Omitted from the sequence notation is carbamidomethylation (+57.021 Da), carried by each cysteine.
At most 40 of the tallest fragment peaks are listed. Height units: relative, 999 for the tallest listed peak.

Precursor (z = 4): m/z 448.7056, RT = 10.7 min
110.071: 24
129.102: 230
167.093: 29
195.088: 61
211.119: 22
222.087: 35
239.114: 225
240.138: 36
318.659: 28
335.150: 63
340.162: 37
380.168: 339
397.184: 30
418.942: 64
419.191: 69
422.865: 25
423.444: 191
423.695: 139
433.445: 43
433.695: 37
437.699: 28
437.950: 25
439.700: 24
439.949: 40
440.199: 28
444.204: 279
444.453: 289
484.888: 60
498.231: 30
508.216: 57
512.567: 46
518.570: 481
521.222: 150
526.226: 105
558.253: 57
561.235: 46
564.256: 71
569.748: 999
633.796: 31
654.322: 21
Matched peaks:
y8²⁺: 569.748
y12³⁺: 518.570
y8³⁺: 380.168
precursor-NH3⁴⁺: 444.453
precursor-H2O⁴⁺: 444.204
b2: 239.114
y13⁴⁺: 423.444
y7²⁺: 521.222
y13⁴⁺ isotope: 423.695
b5: 526.226
y13³⁺: 564.256
y2: 335.150
y11³⁺: 484.888
b5-H2O: 508.216
y8-NH3²⁺: 561.235
b3: 340.162
y9²⁺: 633.796
a5: 498.231
b4: 397.184
b6-H2O²⁺: 318.659
y9³⁺: 422.865
imm(H): 110.071
a2: 211.119
b6: 654.322
Best match: THTGEKPFRCNECR
Match confidence: near certain
Other possibilities: n/a
Chemical formula: C72H114N26O24S2; Calculated mass: 1790.7941 Da; Cleavages seen: 8 of 13; Measured neutral mass: 1790.793 Da; Stretches of unproven order: F8-E12, C13-R14

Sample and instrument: Experimental condition: run type: standard. The experiment used HCD for fragmentation. Origin: chemical peptide synthesis.